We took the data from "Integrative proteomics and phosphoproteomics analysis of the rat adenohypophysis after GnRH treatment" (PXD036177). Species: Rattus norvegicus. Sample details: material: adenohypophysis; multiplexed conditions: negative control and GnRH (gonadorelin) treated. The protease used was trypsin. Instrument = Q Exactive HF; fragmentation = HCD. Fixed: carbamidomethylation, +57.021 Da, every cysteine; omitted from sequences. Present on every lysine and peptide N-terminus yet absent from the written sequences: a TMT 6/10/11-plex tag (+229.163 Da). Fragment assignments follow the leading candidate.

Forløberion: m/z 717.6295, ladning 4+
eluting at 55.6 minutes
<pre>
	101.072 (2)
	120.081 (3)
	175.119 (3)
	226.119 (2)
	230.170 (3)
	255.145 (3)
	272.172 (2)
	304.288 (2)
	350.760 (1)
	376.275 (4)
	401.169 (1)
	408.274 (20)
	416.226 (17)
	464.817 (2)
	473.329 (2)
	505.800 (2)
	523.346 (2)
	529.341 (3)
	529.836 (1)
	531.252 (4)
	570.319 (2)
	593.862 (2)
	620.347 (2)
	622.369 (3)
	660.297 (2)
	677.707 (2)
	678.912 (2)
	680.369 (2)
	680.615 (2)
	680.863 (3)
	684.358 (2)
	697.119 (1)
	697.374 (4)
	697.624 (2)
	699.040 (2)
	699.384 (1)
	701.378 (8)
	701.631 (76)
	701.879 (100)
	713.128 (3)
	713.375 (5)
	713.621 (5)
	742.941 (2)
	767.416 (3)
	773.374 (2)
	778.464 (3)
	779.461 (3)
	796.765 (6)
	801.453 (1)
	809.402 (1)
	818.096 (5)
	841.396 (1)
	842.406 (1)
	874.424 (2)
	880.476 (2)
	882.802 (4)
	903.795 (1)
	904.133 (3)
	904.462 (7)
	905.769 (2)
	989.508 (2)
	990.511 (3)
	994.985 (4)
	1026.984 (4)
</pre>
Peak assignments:
175.119: y_1 +R
272.172: y_2 +P
416.226: y_4 +GS
531.252: y_5 +D
660.297: y_6 +E
773.374: y_7 +L
841.396: y_15²⁺
1026.984: y_18²⁺ +LEE
350.760: b_2²⁺ +LK
408.274: b_3²⁺ +D
464.817: b_4²⁺ +L
529.341: b_5²⁺ +E
593.862: b_6²⁺ +E
622.369: b_7²⁺ +G
678.912: b_8²⁺ +I
742.941: b_9²⁺ +Q
778.464: b_10²⁺ +A
255.145: y_2-NH3
809.402: y_15-CH4SO²⁺
994.985: y_18-CH4SO²⁺
701.631: prec-CH4SO⁴⁺
713.128: prec-H2O⁴⁺
713.375: prec-NH3⁴⁺
101.072: Q immonium
230.170: cleaved tag
701.879: prec-CH4SO⁴⁺ isotope
713.621: prec-NH3⁴⁺ isotope
Call: LKDLEEGIQALM[Oxidation]QELEDGSPR with a sodium ion in place of a proton (+21.982 Da); the site is not settled
Confidence: 90%
Could also be: none in contention
Source protein: Somatotropin (Gh1, P01244) | Residues: 138-158